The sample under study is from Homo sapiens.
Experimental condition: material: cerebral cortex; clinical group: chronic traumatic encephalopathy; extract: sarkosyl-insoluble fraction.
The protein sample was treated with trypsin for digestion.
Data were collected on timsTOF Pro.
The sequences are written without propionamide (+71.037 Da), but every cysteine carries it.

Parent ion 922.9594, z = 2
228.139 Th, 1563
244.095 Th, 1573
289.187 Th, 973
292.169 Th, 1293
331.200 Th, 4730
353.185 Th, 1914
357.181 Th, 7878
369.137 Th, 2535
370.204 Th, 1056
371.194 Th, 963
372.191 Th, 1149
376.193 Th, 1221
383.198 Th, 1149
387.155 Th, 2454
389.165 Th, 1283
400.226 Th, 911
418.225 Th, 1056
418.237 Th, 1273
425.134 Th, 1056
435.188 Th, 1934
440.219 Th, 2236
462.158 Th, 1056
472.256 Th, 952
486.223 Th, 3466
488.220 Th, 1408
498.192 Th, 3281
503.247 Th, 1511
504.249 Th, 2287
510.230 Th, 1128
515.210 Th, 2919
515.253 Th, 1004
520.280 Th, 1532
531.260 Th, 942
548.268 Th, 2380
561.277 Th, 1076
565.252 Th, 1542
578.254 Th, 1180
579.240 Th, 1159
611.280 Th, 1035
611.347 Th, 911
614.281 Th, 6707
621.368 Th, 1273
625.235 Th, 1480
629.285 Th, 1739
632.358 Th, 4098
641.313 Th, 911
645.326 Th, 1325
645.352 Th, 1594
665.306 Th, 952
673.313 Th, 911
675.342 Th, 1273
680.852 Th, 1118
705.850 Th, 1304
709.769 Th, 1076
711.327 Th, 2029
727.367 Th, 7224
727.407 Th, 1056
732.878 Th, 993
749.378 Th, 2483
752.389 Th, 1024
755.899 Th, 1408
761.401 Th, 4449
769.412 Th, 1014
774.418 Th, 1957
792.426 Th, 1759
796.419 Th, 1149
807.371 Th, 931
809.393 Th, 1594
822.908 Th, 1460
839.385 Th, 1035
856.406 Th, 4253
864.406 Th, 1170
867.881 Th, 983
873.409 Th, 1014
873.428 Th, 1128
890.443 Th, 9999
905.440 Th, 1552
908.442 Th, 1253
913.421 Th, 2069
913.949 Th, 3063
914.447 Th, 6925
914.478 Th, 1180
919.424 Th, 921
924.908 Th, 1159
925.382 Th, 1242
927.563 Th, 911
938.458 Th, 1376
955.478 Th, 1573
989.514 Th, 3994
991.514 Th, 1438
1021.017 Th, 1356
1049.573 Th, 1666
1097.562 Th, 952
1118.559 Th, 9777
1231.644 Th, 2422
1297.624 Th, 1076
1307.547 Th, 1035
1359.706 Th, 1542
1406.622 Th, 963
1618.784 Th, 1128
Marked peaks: 890.443 is y8, 1118.559 is y10, 357.181 is b3, 727.367 is b6, 914.447 is precursor-NH3++, 614.281 is b5, 761.401 is y7, 856.406 is b7, 632.358 is y6, 989.514 is y9, 486.223 is b4, 913.949 is precursor-H2O++, 515.210 is int(QEEQ), 387.155 is int(QEE), 1231.644 is y11, 353.185 is int(EQI-H2O), 809.393 is y14++, 955.478 is b8, 228.139 is b2, 1359.706 is y12, 938.458 is b8-NH3, 864.406 is y15-H2O++, 873.428 is y15++, 418.225 is y4, 839.385 is b7-NH3, 289.187 is y3, 371.194 is int(EQI), 400.226 is y4-H2O
ID: VQEEQIEVEETIEAAK
P(correct): 0.99
Monoisotopic mass: 1843.9051 Da | Mass error: -0.5 ppm | Matched intensity: 49% | Backbone bonds with an ion: 12 of 15 | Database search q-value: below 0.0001 | Taxon: Homo sapiens | Observed mass: 1843.904 Da | Peptide ends: one end was not made by the enzyme | Residues whose order the peaks leave open: T11-I12, A14-K16